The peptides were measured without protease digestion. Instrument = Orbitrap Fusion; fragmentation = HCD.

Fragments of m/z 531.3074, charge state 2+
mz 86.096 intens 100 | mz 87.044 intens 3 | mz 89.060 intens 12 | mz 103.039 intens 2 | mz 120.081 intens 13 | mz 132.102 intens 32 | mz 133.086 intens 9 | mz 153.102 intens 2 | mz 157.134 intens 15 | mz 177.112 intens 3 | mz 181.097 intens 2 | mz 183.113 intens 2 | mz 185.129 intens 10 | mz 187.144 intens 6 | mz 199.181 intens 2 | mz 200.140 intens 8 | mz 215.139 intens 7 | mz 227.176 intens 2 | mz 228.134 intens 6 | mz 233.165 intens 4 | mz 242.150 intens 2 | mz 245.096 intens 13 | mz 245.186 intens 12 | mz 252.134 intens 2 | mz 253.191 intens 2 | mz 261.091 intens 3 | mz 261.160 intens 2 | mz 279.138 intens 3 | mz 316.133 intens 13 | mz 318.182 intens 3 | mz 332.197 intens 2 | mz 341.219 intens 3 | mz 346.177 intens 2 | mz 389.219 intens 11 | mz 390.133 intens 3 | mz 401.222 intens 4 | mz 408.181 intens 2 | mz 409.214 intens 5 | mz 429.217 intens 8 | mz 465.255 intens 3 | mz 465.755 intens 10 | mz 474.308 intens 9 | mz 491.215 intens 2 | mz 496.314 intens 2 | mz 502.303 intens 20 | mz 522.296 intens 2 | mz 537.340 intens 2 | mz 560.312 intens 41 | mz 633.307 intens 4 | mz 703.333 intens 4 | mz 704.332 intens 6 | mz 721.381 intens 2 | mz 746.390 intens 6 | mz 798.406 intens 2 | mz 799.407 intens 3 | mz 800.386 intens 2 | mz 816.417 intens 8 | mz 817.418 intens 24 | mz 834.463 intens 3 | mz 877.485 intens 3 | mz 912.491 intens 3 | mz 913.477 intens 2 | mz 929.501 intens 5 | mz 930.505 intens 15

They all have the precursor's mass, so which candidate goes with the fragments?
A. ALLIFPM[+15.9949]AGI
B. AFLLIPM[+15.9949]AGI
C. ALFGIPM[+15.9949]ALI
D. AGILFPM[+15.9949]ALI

Answer: C

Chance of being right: 99%
Peak identities: 132.102 y1; 245.186 y2; 560.312 y5; 877.485 y8; 185.129 b2; 332.197 b3; 389.219 b4; 502.303 b5; 746.390 b7; 930.505 b9; 227.176 y2-H2O; 496.314 y5-CH4SO; 157.134 a2; 474.308 a5; 522.296 parent-H2O 2+; 233.165 internal LF-CO; 245.096 internal PM[+15.9949]; 261.160 internal LF; 316.133 internal PM[+15.9949]A; 318.182 internal LFG; 429.217 internal IPM[+15.9949]A; 86.096 imm. L/I; 120.081 imm. F